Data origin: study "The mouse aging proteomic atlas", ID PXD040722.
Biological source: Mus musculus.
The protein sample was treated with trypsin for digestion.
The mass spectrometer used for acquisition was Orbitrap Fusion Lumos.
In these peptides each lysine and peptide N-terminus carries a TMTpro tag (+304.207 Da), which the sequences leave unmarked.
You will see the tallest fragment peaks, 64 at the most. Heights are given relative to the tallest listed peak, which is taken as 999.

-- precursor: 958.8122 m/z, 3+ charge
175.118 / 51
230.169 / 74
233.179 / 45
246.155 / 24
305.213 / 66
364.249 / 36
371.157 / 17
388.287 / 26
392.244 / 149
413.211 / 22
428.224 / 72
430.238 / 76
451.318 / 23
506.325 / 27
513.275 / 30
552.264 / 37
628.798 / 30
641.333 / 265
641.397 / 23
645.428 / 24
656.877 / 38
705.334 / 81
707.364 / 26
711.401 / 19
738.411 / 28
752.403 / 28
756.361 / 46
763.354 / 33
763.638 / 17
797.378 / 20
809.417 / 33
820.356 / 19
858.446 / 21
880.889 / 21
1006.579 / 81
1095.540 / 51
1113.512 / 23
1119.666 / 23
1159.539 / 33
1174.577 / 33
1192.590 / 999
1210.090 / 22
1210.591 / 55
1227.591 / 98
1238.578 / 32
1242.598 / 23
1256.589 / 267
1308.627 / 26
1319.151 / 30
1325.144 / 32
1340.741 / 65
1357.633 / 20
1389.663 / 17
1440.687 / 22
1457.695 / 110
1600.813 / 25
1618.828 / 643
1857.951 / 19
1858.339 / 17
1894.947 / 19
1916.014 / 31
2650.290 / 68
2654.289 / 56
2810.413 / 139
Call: SPW[Dioxidation]SNKYDPPLEDGAM[Oxidation]PSAR
Assignment confidence: strong, 85%
Formula: C113[13C]14H194N28[15N]4O41S
Monoisotopic mass: 2873.4151 Da
Precursor mass error: -0.1 ppm
Share of listed intensity explained: 68%
Bond coverage: 11 of 19
Species: Mus musculus
Order taken from the database: P2-W3, S4-K6, P10-E12, G14-M16, P17-S18
What each peak is: {"175.118": "y1", "246.155": "y2", "305.213": "cleaved tag", "364.249": "a1", "392.244": "b1", "413.211": "y4-NH3", "430.238": "y4", "513.275": "y5-CH4SO", "552.264": "internal PPLED", "628.798": "y12++", "641.333": "y7-CH4SO", "705.334": "y7", "707.364": "b3", "711.401": "internal KYD", "752.403": "b7++", "756.361": "y8-CH4SO", "820.356": "y8", "858.446": "b9++", "1095.540": "y11-CH4SO", "1159.539": "y11", "1192.590": "y12-CH4SO", "1238.578": "y12-H2O", "1256.589": "y12", "1340.741": "b6", "1600.813": "b8-H2O", "1618.828": "b8"}